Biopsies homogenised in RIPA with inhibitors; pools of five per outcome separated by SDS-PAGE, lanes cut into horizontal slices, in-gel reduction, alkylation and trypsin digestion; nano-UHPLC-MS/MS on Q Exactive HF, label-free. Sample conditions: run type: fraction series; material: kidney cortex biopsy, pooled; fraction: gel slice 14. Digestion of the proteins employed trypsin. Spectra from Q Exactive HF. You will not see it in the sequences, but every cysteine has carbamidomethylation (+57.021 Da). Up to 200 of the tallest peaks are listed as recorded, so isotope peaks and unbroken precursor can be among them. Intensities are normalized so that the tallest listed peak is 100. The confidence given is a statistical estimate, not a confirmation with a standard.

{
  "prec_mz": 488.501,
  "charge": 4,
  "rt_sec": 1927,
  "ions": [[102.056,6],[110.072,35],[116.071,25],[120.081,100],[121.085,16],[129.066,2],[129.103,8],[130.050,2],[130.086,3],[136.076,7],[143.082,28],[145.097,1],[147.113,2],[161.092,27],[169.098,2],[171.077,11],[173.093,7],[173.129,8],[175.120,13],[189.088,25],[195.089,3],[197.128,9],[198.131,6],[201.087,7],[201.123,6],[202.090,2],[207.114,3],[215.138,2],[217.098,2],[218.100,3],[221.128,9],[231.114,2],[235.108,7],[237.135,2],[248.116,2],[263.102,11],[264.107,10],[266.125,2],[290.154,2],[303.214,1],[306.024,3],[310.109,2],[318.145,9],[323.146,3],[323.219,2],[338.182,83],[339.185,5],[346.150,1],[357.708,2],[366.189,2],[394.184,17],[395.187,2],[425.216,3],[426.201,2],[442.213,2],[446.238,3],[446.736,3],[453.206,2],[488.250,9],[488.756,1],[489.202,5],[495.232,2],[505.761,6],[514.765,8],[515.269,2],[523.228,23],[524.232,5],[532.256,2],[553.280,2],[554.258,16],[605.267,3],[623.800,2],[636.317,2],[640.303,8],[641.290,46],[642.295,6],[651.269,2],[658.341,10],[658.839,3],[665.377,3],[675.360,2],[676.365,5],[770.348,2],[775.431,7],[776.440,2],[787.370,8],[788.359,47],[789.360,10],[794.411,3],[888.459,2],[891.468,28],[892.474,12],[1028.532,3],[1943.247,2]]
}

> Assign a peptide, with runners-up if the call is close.
HGAGAEISTVHPEQYAKR
Posterior probability: 0.99

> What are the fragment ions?
imm(E) 102.06
imm(H) 110.07
imm(Y) 136.08
y1+ 175.12
b2+ 195.09
b3-H2O+ 248.12
b3+ 266.13
y2+ 303.21
b4+ 323.15
internal-TVH 338.18
internal-TVH M+1 339.19
a5+ 366.19
b5+ 394.18
b5+ M+1 395.19
internal-STVH 425.22
y7++ 446.24
y7++ M+1 446.74
a6+ 495.23
y8-H2O++ 505.76
y8++ 514.77
y8++ M+1 515.27
b6+ 523.23
b6+ M+1 524.23
b7+ 636.32
y11++ 658.34
y11++ M+1 658.84
y5+ 665.38
y6+ 794.41
y7+ 891.47
y7+ M+1 892.47
y8+ 1028.53

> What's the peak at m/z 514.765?
mz=514.765; ion=y8++; description=the last 8 residues (HPEQYAKR), charge 2+

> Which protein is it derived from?
Phosphatidylinositol 5-phosphate 4-kinase type-2 gamma (PIP4K2C, Q8TBX8), residues 394 to 411.